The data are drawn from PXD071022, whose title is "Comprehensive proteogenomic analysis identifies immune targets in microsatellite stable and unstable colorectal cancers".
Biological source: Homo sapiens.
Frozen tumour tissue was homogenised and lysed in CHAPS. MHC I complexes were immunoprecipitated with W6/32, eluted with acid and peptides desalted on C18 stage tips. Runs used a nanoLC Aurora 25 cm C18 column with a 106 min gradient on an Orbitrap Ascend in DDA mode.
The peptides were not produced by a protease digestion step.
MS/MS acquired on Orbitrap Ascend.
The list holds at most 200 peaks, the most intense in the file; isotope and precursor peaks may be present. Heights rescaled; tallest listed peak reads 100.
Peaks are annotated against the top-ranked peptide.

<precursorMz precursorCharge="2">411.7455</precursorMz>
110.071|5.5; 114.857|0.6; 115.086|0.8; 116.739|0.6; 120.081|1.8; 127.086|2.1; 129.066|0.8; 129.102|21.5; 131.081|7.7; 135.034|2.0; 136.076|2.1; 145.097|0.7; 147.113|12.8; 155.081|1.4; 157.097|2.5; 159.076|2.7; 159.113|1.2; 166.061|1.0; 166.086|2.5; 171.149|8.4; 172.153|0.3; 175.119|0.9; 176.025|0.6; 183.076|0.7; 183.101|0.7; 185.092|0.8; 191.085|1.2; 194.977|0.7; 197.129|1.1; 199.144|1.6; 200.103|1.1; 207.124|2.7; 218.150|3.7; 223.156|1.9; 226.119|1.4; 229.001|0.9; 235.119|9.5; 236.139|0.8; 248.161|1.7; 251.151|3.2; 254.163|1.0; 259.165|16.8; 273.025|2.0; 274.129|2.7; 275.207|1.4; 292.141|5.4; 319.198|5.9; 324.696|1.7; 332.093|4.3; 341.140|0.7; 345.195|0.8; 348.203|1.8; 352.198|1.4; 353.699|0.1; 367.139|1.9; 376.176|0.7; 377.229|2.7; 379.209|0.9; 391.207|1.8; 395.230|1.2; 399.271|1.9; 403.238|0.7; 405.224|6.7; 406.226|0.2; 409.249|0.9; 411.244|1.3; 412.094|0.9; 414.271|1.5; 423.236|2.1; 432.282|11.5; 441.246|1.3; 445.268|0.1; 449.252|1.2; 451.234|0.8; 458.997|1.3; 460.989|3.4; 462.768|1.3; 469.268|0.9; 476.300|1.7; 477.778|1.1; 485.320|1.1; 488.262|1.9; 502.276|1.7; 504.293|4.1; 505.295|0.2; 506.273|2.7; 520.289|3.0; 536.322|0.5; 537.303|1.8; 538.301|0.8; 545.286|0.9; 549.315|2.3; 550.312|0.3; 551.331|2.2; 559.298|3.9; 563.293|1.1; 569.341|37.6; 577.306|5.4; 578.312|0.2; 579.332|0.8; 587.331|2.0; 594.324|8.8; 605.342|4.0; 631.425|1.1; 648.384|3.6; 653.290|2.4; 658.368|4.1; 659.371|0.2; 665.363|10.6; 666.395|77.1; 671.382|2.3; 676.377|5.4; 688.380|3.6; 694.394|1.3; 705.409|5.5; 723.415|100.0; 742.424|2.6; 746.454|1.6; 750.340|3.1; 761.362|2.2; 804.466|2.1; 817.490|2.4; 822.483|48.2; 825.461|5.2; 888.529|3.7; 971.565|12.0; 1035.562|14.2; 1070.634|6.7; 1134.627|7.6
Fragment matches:
147.113 → y1 +K
218.150 → y2 +A
319.198 → y3 +T
432.282 → y4 +L
569.341 → y5 +H
666.395 → y6 +P
723.415 → y7 +G
157.097 → b2 +VG
391.207 → b4 +PH
504.293 → b5 +L
605.342 → b6 +T
676.377 → b7 +A
414.271 → y4-H2O
551.331 → y5-H2O
648.384 → y6-H2O
324.696 → y6-H2O^2
705.409 → y7-H2O
353.699 → y7-NH3^2
236.139 → b3-H2O
587.331 → b6-H2O
658.368 → b7-H2O
129.102 → a2
476.300 → a5
822.483 → prec
127.086 → int. GP-CO
155.081 → int. GP
207.124 → int. PH-CO
223.156 → int. HL-CO
235.119 → int. PH
251.151 → int. HL
292.141 → int. GPH
348.203 → int. PHL
352.198 → int. HLT
405.224 → int. GPHL
423.236 → int. HLTA
449.252 → int. PHLT
520.289 → int. PHLTA
110.071 → Imm-H
406.226 → int. GPHL isotope
505.295 → b5 isotope
659.371 → b7-H2O isotope
Possible identities: {"VGPHLTAK": 0.99}
Mods: none | Error: +0.6 ppm | Explained intensity: 65% | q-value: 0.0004 | Organism: Homo sapiens | Neutral mass: 821.476 Da
Likely co-fragmented peptide: VVM(ox)AADRSLKK (3+), giving b2 199.144, y2 275.207, y5 631.425, y6 746.454, y7 817.490, y8 888.529, y9 1035.562, y10 1134.627